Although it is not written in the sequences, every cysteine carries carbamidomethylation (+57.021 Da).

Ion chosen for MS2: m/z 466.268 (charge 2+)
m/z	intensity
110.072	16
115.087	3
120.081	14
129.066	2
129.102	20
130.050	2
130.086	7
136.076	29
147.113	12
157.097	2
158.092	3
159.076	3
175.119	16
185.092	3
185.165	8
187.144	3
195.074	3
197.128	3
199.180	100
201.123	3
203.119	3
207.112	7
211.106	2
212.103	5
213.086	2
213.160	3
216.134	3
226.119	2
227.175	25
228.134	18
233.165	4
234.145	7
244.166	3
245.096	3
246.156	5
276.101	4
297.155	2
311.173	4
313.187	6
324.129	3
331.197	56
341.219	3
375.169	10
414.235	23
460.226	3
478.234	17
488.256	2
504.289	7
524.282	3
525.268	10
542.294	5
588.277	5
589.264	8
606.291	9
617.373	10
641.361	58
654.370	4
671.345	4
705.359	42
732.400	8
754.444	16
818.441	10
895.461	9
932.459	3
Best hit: IIVQM[Oxidation]PSK [almost certain, 99%]
Modifications: oxidation on M5
Calculated mass: 930.5208 Da
Cleavages seen: 7 of 7
Observed mass: 930.521 Da
Order not fixed by the main ion series: none
Matched peaks:
147.11 y(1)
234.15 y(2)
331.20 y(3)
478.23 y(4)
606.29 y(5)
705.36 y(6)
818.44 y(7)
227.18 b(2)
129.10 y(1)-H2O
130.09 y(1)-NH3
216.13 y(2)-H2O
313.19 y(3)-H2O
414.24 y(4)-CH4SO
460.23 y(4)-H2O
542.29 y(5)-CH4SO
588.28 y(5)-H2O
589.26 y(5)-NH3
641.36 y(6)-CH4SO
754.44 y(7)-CH4SO
199.18 a(2)
157.10 int. PS-CO
185.09 int. PS
185.17 int. IV-CO
213.16 int. IV
228.13 int. VQ
245.10 int. M[Oxidation]P
276.10 int. QM[Oxidation]
341.22 int. IVQ
375.17 int. VQM[Oxidation]
488.26 int. IVQM[Oxidation]

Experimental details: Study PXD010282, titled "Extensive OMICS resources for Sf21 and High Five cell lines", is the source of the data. Species in the dataset: Spodoptera frugiperda and Trichoplusia ni. For digestion, trypsin was used. Fragments with a clear isotope pattern were recalculated as singly charged ions.